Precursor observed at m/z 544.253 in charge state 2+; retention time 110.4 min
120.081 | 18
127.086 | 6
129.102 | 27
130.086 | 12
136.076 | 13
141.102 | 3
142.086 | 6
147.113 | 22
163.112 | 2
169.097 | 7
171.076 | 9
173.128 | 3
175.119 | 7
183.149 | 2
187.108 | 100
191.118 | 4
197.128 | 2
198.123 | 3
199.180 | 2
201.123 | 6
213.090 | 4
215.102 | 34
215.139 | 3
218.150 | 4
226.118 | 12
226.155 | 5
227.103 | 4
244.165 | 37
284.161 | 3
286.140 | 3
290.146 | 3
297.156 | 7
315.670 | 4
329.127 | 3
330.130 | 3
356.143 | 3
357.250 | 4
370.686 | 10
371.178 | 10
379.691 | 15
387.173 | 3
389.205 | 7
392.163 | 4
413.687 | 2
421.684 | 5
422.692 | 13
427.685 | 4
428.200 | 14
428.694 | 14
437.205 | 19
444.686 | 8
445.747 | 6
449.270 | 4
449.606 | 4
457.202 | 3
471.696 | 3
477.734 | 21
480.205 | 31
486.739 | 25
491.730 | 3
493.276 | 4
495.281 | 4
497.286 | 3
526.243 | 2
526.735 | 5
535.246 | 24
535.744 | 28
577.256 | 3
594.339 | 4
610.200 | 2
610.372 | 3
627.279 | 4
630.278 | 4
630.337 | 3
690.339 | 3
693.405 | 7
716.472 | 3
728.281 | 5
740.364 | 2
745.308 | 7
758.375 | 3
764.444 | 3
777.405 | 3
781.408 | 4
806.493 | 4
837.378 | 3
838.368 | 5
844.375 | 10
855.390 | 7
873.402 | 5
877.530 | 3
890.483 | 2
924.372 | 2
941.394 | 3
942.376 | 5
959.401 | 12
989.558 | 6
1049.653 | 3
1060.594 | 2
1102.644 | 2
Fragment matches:
147.113 y1 +K
218.150 y2 +A
758.375 y6
379.691 y6^2
873.402 y7 +D
437.205 y7^2
486.739 y8^2 +V
215.102 b2 +DV
330.130 b3 +D
610.200 b5 +LE[+37.9469]
941.394 b8 +FLA
129.102 y1-H2O
130.086 y1-NH3
201.123 y2-NH3
627.279 y5-H2O
740.364 y6-H2O
370.686 y6-H2O^2
371.178 y6-NH3^2
855.390 y7-H2O
428.200 y7-H2O^2
428.694 y7-NH3^2
477.734 y8-H2O^2
187.108 a2
535.246 precursor-H2O^2
535.744 precursor-NH3^2
120.081 imm F
Assignment: DVDLEFLAK + a calcium ion in place of two protons (+37.947 Da) (site open) - 90%
Protein: Transitional endoplasmic reticulum ATPase (VCP, P55072) | Species: Homo sapiens

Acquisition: The specimen is from Homo sapiens. The protease here was trypsin. Instrument: Q Exactive HF, HCD.